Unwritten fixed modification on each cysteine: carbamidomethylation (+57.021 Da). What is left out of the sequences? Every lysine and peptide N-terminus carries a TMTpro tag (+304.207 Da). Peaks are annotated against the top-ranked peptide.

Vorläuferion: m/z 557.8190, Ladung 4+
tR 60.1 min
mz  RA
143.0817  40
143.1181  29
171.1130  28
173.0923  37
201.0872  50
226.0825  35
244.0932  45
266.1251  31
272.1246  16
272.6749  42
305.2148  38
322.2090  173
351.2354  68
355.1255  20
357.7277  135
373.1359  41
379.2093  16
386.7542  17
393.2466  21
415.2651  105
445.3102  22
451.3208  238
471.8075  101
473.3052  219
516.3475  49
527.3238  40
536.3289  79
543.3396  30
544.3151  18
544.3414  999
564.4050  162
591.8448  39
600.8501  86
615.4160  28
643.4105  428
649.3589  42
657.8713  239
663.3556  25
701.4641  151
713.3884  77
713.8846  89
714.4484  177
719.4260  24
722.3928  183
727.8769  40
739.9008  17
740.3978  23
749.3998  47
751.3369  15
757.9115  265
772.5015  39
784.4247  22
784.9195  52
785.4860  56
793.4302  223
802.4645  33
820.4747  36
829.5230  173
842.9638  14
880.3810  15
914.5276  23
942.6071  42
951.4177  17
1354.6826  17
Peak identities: 544.3414 b3, 643.4105 b4, 757.9115 y11++, 657.8713 y9++, 451.3208 y1, 793.4302 y12++, 473.3052 b2, 722.3928 y10++, 714.4484 b5, 829.5230 y5, 564.4050 y2, 701.4641 y3, 415.2651 y5++, 471.8075 y6++, 713.8846 y10-NH3++, 600.8501 y8++, 536.3289 y7++, 713.3884 y10-H2O++, 351.2354 y3++, 785.4860 b6, 784.9195 y12-NH3++, 201.0872 internal AE, 516.3475 a3, 749.3998 y11-NH3++, 244.0932 internal EN, 942.6071 y6, 649.3589 y9-NH3++, 373.1359 internal ENE, 143.0817 internal AA, 527.3238 y7-H2O++, 772.5015 y4, 591.8448 y8-H2O++, 305.2148 intact tag, 173.0923 internal AE-CO, 226.0825 internal EN-H2O, 266.1251 internal GAH, 143.1181 internal AV-CO, 615.4160 a4, 171.1130 internal AV, 914.5276 b7, 445.3102 a2, 784.4247 y12-H2O++, 355.1255 internal ENE-H2O, 386.7542 y4++, 272.1246 internal AAE, 379.2093 internal IGAH, 842.9638 y13++
What it could be:
* PAAVAAENEEIGAHIK - 0.99
Modifications: only the fixed ones | Formula: C86[13C]14H164N22[15N]4O30 | Precursor mass error: +0.5 ppm | Explained intensity: 88% | Protein: Talin-1 (Tln1, P26039) | Taxon: Mus musculus | Order not fixed by the main ion series: P1-A2

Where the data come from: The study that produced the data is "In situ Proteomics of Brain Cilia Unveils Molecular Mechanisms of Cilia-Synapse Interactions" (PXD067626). organism=Mus musculus. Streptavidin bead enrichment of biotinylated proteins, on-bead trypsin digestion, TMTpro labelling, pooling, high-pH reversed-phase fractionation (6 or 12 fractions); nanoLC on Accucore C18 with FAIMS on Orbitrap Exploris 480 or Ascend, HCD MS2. Experimental condition: extract: streptavidin-enriched biotinylated proteins; fraction: fraction 4. Enzyme used for proteolysis: trypsin. These are HCD spectra.